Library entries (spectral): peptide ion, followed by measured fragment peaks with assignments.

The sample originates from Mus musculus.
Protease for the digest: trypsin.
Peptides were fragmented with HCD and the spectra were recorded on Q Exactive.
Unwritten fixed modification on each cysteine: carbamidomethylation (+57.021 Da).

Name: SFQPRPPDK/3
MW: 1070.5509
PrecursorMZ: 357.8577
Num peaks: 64
84.045 30 immonium Q-NH3
84.082 54 immonium K-NH3
85.011 6
86.097 76
87.056 11
101.072 27 immonium Q
102.056 8
104.053 5
110.072 11
117.103 5
120.081 50 immonium F
129.103 51 y1-H2O
130.087 36 y1-NH3
136.076 27
147.113 49 y1
155.082 9
158.093 5
162.092 8
165.103 12
173.129 14
175.119 12
183.149 6
185.165 6
200.139 9
207.113 97 a2
211.144 5
215.140 8
218.601 8
226.119 5
230.114 6
235.109 9 b2
243.135 6
244.093 6
244.166 5
254.163 11
258.145 5
260.197 10
276.135 7
321.197 6
337.175 11
341.693 5
346.178 19
354.214 7
355.203 35 y6^2+
365.193 7
372.228 5
381.152 7
401.223 6
407.749 28
410.228 43 y7-H2O^2+
410.723 43 y7-NH3^2+
456.245 10 y4
472.287 5
487.765 100
489.304 14
502.241 7
503.283 6
512.190 6
563.295 13 internal-PRPPD
581.302 5
602.353 6
674.328 16
687.322 5
709.401 20 y6
Assignment confidence: probable, 95%